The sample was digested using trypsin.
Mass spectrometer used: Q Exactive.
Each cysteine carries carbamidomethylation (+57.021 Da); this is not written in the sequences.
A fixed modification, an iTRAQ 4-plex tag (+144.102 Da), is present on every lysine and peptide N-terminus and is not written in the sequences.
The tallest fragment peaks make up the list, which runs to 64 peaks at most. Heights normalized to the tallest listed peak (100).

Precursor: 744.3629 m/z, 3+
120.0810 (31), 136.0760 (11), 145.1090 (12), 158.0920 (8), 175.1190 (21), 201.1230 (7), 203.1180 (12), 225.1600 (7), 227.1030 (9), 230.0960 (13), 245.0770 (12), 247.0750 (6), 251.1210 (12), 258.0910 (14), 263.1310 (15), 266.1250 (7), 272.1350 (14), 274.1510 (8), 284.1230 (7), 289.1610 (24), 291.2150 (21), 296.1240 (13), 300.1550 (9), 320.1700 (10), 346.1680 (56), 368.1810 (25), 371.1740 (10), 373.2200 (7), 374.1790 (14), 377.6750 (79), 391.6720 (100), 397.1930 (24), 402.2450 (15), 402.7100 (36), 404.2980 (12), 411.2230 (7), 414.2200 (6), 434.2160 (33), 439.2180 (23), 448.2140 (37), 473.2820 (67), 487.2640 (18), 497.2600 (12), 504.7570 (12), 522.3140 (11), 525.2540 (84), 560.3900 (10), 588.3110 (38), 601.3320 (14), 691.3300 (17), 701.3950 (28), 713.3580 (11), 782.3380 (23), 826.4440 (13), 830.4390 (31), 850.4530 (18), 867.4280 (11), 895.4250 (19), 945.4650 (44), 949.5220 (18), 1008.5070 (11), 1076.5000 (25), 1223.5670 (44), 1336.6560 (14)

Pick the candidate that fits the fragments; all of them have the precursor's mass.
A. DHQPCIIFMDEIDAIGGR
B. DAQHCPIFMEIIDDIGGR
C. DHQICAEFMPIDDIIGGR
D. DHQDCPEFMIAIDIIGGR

Option A, DHQPCIIFMDEIDAIGGR.

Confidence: 99%
What each peak is: 120.08 -> Imm-F; 145.11 -> intact tag; 158.09 -> y(1)-17; 175.12 -> y(1); 230.10 -> internal PC-28; 245.08 -> internal DE; 247.08 -> internal MD; 258.09 -> internal PC; 263.13 -> b(3)^2; 266.13 -> internal HQ; 272.14 -> y(3)-17; 289.16 -> y(3); 300.16 -> internal IDA; 371.17 -> internal PCI; 391.67 -> b(5)^2; 397.19 -> b(2); 402.25 -> y(4); 448.21 -> b(6)^2; 473.28 -> y(5); 497.26 -> a(3); 504.76 -> b(7)^2; 525.25 -> b(3); 588.31 -> y(6); 701.40 -> y(7); 782.34 -> b(5); 830.44 -> y(8); 867.43 -> a(6); 895.43 -> b(6); 945.47 -> y(9); 1008.51 -> b(7); 1076.50 -> y(10); 1223.57 -> y(11); 1336.66 -> y(12)